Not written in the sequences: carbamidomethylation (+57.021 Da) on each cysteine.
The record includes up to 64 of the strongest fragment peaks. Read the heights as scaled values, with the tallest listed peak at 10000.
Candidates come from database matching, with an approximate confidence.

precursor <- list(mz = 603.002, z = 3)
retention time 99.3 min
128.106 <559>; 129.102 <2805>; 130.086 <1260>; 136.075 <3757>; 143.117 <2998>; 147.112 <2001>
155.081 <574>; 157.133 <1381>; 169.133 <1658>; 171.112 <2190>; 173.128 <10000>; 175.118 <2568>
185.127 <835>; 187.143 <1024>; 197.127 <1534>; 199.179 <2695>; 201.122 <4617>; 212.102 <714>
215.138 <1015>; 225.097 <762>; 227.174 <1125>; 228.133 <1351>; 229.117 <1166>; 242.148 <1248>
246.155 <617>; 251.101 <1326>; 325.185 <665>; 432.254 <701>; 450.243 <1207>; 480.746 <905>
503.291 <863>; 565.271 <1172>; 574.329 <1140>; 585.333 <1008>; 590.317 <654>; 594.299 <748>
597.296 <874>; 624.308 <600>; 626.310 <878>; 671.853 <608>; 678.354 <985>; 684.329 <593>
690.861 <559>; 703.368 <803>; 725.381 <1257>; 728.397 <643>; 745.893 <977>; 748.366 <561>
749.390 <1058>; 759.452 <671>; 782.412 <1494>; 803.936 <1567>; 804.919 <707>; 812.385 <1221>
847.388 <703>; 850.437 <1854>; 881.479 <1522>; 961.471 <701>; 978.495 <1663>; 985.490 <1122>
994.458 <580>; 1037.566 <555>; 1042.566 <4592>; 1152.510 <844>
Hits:
1. TVVQLSHPADMQLVLR (probable, 90%)
Formula: C79H135N23O23S; Calculated monoisotopic mass: 1805.9822 Da; Share of listed intensity explained: 28%; Bond coverage: 5 of 15; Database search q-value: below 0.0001; Protein match: Kinesin family member 13B (KIF13B, A0A671XLT9); Protein positions: 1265-1280; Taxon: Sparus aurata; Observed mass: 1805.984 Da; Order taken from the database: T1-V2, V3-S6, P8-D10, M11-L15
Ions assigned: {"175.118": "y1 +R", "759.452": "y6", "1042.566": "y9 +PAD", "590.317": "y10^2+ +H", "803.936": "y14^2+", "201.122": "b2 +TV", "745.893": "y13-NH3^2+", "173.128": "a2"}

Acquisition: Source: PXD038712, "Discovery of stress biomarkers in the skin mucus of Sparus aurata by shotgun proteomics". Sampled organism(s): Sparus aurata. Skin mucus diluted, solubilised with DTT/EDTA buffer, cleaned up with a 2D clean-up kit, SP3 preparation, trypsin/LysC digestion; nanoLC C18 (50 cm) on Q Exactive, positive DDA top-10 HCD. Recorded for this sample: material: skin mucus; treatment: hypoxia. For digestion, trypsin was used. MS instrument: Q Exactive.